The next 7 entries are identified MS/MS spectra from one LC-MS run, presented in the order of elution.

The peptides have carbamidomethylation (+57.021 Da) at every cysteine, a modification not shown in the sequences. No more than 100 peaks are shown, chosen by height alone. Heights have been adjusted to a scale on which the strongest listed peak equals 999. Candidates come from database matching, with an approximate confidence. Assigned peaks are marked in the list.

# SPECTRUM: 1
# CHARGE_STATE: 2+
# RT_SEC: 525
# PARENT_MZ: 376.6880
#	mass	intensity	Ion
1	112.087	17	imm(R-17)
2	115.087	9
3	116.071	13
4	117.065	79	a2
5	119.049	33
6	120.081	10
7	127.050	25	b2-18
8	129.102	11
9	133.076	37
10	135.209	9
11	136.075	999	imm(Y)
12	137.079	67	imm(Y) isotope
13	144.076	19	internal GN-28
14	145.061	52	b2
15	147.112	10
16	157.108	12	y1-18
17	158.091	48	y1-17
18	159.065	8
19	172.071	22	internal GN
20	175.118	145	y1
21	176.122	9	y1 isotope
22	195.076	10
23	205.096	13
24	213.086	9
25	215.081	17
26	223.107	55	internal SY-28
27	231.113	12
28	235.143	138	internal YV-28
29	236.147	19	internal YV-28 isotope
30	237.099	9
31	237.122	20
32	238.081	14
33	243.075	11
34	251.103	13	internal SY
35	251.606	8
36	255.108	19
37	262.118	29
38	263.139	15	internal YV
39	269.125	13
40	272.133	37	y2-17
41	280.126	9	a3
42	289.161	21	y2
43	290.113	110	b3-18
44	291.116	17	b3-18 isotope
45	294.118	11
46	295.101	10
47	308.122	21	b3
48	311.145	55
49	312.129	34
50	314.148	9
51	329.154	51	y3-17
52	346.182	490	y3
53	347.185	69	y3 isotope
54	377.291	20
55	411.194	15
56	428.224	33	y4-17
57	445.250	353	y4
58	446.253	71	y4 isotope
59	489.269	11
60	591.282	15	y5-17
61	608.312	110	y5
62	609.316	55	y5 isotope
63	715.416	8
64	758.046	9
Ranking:
1. GSYVGNR (very strong, 99%)
Calculated monoisotopic mass: 751.3613 Da
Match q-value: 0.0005
Measured neutral mass: 751.361 Da

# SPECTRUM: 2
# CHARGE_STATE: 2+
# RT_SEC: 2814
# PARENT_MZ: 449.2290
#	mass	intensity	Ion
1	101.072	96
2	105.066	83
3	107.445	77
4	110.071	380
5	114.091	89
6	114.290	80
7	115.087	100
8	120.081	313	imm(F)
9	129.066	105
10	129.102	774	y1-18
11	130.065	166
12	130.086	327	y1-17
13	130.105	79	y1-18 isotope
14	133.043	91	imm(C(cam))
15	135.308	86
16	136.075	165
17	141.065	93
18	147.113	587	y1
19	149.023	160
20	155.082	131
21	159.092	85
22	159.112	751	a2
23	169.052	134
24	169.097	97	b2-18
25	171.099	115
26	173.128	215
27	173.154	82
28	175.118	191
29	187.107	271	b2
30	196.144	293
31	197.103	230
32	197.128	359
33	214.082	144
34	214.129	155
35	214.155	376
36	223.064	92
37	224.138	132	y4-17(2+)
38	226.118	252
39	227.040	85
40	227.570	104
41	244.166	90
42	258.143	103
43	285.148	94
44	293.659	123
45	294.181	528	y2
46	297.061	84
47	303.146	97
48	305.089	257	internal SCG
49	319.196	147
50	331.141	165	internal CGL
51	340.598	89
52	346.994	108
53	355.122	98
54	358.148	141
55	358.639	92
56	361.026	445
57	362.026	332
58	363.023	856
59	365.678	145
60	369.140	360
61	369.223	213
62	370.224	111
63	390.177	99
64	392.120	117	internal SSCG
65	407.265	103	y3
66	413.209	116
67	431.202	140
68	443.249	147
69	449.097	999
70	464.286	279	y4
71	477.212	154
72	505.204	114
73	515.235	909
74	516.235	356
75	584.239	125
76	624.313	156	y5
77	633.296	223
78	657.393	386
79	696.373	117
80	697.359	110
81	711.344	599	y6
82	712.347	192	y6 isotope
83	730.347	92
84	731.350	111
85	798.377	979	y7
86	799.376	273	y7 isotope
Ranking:
1. VSSCGLFK (very strong, 99%)
Calculated monoisotopic mass: 896.4426 Da
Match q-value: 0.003
Measured neutral mass: 896.443 Da

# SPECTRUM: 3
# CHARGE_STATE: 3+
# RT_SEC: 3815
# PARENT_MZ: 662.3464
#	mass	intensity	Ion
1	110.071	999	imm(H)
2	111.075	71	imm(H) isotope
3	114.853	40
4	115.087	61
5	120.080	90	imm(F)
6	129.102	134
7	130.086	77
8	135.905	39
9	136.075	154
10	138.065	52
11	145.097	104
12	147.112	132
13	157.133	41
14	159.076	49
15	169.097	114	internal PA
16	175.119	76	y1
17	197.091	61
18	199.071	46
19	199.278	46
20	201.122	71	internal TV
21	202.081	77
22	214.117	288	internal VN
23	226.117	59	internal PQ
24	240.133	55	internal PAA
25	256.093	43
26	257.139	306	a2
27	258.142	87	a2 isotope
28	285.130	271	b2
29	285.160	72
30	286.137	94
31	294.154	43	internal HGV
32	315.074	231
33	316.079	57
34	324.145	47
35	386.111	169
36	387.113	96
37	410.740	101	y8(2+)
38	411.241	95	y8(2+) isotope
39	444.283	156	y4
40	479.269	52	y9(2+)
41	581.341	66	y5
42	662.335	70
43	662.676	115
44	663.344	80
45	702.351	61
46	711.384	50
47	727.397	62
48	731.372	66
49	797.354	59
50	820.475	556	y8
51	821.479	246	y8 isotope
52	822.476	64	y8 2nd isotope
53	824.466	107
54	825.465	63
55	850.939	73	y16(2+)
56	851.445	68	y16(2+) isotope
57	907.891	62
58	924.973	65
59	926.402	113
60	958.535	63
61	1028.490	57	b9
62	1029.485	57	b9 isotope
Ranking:
1. HFTVNFGPQHPAAHGVLR (strong, 90%)
Calculated monoisotopic mass: 1984.0180 Da
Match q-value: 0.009
Measured neutral mass: 1984.017 Da

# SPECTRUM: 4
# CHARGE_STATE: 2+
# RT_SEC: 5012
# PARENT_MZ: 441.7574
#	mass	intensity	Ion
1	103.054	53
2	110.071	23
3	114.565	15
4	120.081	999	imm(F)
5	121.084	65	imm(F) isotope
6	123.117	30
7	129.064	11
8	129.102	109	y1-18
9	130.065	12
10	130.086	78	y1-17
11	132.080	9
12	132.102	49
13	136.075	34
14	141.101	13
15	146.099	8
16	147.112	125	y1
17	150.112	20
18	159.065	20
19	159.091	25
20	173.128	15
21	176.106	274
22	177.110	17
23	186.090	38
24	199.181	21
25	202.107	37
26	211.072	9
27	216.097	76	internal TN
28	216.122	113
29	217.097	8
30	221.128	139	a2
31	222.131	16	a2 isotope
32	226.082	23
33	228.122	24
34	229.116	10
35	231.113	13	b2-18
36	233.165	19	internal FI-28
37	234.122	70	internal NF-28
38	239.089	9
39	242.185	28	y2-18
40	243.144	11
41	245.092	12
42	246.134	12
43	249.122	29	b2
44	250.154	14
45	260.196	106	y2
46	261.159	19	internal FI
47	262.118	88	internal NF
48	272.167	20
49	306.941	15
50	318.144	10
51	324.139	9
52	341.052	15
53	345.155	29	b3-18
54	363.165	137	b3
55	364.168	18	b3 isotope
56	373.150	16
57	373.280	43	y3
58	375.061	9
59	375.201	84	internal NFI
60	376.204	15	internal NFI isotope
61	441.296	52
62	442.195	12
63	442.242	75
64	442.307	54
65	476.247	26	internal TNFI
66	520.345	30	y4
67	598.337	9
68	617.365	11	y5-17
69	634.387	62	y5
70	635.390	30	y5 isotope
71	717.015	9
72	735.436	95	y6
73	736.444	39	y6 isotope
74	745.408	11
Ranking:
1. FTNFILK (very strong, 99%)
Calculated monoisotopic mass: 881.5011 Da
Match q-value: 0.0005
Measured neutral mass: 881.500 Da

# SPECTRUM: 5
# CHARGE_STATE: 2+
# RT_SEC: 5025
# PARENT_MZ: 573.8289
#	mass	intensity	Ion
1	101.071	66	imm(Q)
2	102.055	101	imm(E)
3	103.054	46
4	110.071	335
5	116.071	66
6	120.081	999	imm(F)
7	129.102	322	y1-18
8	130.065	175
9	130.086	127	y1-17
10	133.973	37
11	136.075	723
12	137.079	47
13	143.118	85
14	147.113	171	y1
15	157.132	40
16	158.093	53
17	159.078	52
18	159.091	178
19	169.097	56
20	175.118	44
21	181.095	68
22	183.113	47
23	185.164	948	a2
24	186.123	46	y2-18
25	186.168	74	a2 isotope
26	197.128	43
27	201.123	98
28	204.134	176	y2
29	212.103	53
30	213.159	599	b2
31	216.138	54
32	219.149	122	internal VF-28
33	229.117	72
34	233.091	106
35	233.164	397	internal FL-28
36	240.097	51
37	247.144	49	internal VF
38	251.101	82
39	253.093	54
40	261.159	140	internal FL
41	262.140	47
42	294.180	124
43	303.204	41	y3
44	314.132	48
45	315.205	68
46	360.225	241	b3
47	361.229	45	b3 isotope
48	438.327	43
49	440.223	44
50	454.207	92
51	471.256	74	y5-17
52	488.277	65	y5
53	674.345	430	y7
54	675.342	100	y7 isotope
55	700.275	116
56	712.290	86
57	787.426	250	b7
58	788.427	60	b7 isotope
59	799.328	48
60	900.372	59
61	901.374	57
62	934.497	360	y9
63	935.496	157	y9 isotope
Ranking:
1. LVFLGEQGVGK (very strong, 99%)
Calculated monoisotopic mass: 1145.6445 Da
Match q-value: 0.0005
Measured neutral mass: 1145.643 Da

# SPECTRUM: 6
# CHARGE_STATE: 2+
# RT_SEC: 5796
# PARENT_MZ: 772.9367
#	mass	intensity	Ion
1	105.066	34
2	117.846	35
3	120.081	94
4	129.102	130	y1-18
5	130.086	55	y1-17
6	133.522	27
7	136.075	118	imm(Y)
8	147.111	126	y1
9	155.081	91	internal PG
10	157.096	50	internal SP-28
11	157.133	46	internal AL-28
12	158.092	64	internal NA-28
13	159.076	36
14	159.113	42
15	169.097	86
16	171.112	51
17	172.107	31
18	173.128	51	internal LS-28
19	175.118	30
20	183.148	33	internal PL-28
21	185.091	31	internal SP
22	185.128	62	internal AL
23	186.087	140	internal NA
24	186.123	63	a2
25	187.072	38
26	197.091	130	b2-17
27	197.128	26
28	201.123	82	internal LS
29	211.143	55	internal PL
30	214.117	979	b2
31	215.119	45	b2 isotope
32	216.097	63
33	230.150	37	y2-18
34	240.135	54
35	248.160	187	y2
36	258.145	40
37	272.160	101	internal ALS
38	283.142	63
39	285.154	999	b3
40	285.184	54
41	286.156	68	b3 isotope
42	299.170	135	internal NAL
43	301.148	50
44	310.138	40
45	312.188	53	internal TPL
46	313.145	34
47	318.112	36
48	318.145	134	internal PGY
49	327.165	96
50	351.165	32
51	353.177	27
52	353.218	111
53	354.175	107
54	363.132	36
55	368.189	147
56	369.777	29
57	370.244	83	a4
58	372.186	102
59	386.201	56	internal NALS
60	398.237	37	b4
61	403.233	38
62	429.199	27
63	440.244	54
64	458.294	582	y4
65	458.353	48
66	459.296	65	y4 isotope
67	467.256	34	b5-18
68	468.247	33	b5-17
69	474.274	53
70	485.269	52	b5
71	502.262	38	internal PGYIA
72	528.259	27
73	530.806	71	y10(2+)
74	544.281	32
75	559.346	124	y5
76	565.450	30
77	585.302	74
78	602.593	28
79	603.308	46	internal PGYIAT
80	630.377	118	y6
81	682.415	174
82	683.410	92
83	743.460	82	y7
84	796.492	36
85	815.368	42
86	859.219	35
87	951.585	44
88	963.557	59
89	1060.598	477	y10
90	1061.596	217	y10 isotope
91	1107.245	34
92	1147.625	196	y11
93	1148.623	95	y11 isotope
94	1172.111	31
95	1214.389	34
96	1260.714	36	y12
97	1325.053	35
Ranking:
1. VNALSPGYIATPLTK (very strong, 99%)
Calculated monoisotopic mass: 1543.8610 Da
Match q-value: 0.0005
Measured neutral mass: 1543.859 Da

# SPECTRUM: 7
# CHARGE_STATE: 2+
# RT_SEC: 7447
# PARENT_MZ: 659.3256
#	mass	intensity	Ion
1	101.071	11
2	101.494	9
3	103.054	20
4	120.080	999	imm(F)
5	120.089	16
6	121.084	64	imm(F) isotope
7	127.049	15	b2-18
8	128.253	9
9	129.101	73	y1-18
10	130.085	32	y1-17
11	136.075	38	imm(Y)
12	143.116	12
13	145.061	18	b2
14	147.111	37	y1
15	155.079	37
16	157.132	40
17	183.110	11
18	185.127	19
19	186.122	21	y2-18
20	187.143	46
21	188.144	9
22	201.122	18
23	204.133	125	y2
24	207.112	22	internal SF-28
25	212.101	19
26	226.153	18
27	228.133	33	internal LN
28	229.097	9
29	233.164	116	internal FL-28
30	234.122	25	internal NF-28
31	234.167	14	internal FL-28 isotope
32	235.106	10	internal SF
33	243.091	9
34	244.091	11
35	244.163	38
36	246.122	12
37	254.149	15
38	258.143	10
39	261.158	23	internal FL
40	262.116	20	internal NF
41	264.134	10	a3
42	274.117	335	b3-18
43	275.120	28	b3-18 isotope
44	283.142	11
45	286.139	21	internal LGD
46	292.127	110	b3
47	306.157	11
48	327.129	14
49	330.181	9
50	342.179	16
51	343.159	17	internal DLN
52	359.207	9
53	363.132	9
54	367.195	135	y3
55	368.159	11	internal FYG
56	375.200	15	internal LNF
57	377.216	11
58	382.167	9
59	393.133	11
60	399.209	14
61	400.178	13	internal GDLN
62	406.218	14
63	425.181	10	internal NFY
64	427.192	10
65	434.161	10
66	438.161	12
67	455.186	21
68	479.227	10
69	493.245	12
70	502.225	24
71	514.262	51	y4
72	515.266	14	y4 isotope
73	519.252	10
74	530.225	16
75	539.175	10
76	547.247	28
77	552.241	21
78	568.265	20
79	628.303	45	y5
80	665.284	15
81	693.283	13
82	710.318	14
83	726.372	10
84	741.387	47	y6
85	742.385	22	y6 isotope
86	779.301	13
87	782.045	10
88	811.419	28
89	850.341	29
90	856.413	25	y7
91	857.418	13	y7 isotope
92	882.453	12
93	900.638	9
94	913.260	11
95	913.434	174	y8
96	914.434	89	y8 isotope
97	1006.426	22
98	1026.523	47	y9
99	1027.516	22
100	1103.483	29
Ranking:
1. GSFLGDLNFYGK (very strong, 99%)
Calculated monoisotopic mass: 1316.6401 Da
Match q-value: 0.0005
Measured neutral mass: 1316.637 Da

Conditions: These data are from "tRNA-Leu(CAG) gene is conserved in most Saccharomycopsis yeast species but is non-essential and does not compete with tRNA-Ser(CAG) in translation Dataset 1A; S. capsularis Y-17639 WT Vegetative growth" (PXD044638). Material from Saccharomycopsis capsularis was analysed. Recorded for this sample: strain: NRRL Y-17639; genotype: wild type; material: cells; medium: YPD agar; time: vegetative growth, 3 days. Proteolysis was carried out with trypsin. Spectra were recorded on Q Exactive using HCD fragmentation.